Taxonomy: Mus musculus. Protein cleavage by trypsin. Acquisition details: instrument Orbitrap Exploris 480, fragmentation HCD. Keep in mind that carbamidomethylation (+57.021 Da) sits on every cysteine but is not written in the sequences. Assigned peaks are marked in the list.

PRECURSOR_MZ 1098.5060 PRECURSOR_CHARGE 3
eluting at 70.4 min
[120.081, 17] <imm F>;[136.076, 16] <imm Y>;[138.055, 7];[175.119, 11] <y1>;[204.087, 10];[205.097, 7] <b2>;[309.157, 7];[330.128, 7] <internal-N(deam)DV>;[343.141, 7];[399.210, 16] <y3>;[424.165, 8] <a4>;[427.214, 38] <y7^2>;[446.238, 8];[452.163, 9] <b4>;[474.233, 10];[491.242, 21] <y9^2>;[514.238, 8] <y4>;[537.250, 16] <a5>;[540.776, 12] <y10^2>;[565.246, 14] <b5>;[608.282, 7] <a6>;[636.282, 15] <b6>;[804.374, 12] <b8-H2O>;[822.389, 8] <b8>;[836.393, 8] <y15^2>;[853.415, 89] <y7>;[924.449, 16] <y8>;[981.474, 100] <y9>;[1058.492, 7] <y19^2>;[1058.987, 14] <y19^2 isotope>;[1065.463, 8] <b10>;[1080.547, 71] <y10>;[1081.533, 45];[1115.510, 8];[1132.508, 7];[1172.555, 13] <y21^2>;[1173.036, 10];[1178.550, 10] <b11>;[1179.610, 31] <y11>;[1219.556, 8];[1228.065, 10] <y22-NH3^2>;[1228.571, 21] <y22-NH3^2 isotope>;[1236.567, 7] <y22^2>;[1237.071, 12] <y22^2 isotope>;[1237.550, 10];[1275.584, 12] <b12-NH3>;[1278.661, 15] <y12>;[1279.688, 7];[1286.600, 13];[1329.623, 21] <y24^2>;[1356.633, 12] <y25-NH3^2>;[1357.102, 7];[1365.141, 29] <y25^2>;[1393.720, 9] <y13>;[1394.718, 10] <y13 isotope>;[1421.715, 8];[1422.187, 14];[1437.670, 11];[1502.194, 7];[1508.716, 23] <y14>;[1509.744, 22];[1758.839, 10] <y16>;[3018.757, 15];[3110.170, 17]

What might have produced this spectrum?
FGSCIASVQDLNQDSYN(deam)DVVVGAPLEDSHR (95%)

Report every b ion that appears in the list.
b2, b4, b5, b6, b8, b10 and b11.

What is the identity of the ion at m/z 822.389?
That's b8 at m/z 822.389, in other words the first 8 residues (FGSCIASV), charge 1+.